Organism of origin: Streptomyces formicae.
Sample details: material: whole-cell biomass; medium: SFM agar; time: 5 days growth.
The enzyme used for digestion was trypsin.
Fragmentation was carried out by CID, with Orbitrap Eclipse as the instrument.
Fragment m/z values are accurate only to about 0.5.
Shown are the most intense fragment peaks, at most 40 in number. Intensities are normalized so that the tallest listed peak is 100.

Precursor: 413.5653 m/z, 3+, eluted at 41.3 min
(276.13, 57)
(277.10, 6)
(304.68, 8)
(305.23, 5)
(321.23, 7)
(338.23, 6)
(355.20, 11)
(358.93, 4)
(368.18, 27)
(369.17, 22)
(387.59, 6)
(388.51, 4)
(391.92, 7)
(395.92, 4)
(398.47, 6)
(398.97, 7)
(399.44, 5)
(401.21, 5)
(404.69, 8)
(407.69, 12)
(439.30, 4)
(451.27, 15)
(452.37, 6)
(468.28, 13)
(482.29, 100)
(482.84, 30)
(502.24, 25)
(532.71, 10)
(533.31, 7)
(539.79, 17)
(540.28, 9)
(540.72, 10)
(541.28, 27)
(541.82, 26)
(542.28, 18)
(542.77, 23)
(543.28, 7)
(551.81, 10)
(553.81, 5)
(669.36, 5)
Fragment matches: y2 +TR 276.13, y4 +PE 502.24, b5^2 482.29, b6^2 +T 532.71, parent-H2O^3 407.69
Best candidate: [+304.2071]-FREPETR
Match confidence: probable, 95%
Elemental formula: C48[13C]7H88N14[15N]2O16
Monoisotopic mass: 1237.6740 Da
Precursor error: +0.1 ppm
Explained intensity: 35%
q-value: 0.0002
Source protein: 5-oxoprolinase (KY5_1131c, A0A291Q354)
Position in protein: 862-868
Species: Streptomyces formicae
Neutral mass: 1237.674 Da
Order not fixed by the main ion series: F1-E3, P4-E5